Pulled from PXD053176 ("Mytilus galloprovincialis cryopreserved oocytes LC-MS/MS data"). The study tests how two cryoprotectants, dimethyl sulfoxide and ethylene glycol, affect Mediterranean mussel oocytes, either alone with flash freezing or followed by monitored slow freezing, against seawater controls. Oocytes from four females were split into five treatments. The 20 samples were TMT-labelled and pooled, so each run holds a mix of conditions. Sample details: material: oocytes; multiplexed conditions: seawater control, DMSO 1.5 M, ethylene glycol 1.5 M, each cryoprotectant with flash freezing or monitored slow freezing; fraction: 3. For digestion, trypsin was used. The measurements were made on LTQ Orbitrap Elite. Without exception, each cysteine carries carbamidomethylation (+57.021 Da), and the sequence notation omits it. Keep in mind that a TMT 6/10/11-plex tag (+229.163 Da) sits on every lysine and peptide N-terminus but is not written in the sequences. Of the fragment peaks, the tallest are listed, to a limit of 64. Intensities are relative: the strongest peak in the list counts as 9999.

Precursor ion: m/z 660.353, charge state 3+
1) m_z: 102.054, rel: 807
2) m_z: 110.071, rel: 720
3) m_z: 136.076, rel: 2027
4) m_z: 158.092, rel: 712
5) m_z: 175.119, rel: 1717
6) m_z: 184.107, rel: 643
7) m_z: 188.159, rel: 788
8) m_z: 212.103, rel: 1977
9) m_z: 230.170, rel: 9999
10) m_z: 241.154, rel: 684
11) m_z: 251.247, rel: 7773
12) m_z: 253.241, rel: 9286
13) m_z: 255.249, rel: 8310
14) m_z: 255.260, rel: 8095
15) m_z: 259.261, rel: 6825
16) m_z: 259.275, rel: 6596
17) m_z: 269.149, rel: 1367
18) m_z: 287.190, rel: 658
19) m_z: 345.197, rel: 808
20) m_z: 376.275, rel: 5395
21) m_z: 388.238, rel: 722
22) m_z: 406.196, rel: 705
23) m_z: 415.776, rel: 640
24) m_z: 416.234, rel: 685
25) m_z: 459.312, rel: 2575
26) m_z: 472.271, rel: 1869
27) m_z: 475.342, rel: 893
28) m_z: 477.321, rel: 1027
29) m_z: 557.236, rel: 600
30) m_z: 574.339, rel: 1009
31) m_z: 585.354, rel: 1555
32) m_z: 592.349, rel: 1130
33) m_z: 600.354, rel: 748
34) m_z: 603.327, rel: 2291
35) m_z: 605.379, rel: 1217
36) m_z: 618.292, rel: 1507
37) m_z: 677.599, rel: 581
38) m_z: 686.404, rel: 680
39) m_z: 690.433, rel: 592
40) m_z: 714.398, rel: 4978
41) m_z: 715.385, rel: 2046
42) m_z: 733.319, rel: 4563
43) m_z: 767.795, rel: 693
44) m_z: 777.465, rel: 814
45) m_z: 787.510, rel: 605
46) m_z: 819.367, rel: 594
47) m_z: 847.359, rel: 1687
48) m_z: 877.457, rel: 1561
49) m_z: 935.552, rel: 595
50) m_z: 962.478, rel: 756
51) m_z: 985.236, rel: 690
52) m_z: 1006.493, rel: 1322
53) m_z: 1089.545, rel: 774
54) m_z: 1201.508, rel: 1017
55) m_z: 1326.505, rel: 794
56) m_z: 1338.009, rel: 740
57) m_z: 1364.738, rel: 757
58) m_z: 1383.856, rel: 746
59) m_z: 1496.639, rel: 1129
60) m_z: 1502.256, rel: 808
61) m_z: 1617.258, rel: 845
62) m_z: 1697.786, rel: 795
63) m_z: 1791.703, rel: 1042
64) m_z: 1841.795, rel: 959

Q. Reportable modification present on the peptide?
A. No modifications to list.

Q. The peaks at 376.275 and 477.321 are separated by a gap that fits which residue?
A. The interval measures 101.046 and matches threonine (T), residue mass 101.048.

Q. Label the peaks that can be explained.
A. 230.170 cleaved tag, 376.275 y1, 714.398 b4, 459.312 y2-H2O, 136.076 imm Y, 472.271 b2, 877.457 b5, 585.354 b3, 1006.493 b6, 592.349 y3, 477.321 y2, 574.339 y3-H2O, 102.054 imm E, 686.404 a4

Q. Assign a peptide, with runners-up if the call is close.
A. NQLEYEAPNVDTK
Certainty: 99%